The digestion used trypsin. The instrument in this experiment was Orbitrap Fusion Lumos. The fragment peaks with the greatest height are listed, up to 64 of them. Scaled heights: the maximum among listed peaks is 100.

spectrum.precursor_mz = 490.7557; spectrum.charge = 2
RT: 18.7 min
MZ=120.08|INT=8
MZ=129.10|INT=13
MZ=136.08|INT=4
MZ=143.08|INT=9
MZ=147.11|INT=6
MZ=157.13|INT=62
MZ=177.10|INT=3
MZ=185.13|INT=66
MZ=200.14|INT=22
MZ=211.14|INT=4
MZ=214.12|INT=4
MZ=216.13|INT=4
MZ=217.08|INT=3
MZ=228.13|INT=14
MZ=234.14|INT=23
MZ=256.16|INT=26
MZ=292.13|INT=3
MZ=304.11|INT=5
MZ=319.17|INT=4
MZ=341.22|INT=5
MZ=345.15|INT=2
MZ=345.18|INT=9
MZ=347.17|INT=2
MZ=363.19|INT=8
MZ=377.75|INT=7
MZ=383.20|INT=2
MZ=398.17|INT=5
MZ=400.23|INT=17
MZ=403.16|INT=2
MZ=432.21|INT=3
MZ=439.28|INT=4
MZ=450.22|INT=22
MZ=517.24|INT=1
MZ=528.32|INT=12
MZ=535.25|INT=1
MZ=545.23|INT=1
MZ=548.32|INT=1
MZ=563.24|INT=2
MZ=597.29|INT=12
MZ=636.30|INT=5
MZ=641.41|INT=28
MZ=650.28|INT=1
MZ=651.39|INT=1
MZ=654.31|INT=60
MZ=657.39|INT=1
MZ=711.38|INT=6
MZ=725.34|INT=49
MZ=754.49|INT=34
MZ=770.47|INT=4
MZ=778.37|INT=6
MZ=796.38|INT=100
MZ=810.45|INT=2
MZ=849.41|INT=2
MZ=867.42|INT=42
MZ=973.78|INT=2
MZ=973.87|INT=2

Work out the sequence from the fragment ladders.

Precursor: m/z 490.7557; charge: 2+; neutral mass: 979.497 Da.

y series, C-terminal residue first, counted from water plus a proton (19.018):
y1 147.11: +128.09 = K
y2 234.14: +87.03 = S
y3 363.19: +129.05 = E
y4 450.22: +87.03 = S
y5 597.29: +147.07 = F
y6 654.31: +57.02 = G
y7 725.34: +71.03 = A
y8 796.38: +71.04 = A
y9 867.42: +71.04 = A
The gap from the last y ion to the whole peptide (MH+) is 113.08, which corresponds to L/I

b-ion ladder, read starting at the N-terminus, from a single proton (1.007):
b2 185.13: +184.12 = a gap that may be A + L/I (this step gives no order)
b3 256.16: +71.03 = A

Peptide matched to the spectrum: LAAAGFSESK, computed mass 979.497 Da. Caveat: nothing in these steps tells L from I.

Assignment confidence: 99%
Ion assignments: 120.08 imm F | 129.10 y1-H2O | 143.08 int. AA | 147.11 y1 | 157.13 a2 | 185.13 b2 | 214.12 int. AAA | 216.13 y2-H2O | 217.08 int. SE | 234.14 y2 | 256.16 b3 | 292.13 int. GFS | 304.11 int. SES | 345.18 y3-H2O | 347.17 int. AAGF | 363.19 y3 | 432.21 y4-H2O | 450.22 y4 | 597.29 y5 | 636.30 y6-H2O | 654.31 y6 | 725.34 y7 | 778.37 y8-H2O | 796.38 y8 | 849.41 y9-H2O | 867.42 y9